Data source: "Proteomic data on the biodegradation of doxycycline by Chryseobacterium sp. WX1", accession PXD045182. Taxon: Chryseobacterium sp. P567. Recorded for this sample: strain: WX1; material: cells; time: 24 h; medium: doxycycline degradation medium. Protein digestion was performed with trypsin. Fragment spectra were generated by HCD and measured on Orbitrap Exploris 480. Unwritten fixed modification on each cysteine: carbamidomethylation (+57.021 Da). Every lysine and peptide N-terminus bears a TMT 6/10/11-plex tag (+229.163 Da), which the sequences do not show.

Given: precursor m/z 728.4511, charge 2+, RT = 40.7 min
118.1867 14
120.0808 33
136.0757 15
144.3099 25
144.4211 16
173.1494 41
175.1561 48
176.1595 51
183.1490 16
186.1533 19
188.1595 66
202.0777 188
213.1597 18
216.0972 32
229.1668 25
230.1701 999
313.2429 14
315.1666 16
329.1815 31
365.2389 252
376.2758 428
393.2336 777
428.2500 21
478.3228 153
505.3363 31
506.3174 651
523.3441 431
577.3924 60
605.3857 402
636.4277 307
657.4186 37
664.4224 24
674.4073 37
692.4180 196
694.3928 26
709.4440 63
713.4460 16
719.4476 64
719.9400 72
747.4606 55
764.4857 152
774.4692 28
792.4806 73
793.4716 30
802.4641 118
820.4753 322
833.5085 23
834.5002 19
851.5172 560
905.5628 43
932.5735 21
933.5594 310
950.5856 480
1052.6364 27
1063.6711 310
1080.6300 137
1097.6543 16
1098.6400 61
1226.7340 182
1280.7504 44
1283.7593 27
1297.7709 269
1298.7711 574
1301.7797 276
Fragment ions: y1 +K at 376.2758, y2 +F at 523.3441, y3 +L at 636.4277, y4 +Q at 764.4857, y5 +S at 851.5172, y6 +V at 950.5856, y7 +I at 1063.6711, b1 +Y at 393.2336, b2 +I at 506.3174, b3 +V at 605.3857, b4 +S at 692.4180, b5 +Q at 820.4753, b6 +L at 933.5594, b7 +F at 1080.6300, y2-H2O at 505.3363, y4-NH3 at 747.4606, y5-H2O at 833.5085, y6-H2O at 932.5735, b4-H2O at 674.4073, b5-H2O at 802.4641, a1 at 365.2389, a2 at 478.3228, a3 at 577.3924, a4 at 664.4224, a5 at 792.4806, a6 at 905.5628, a7 at 1052.6364, precursor-H2O++ at 719.4476, precursor-NH3++ at 719.9400, internal-IV at 213.1597, internal-SQ at 216.0972, internal-VSQ at 315.1666, internal-SQL at 329.1815, internal-IVSQ at 428.2500, imm. F at 120.0808, imm. Y at 136.0757, intact tag at 230.1701
Ranking:
#1 YIVSQLFK: 99%
Mods: only the fixed ones
Elemental formula: C65[13C]8H116N12[15N]2O16
Backbone bonds with an ion: 7 of 7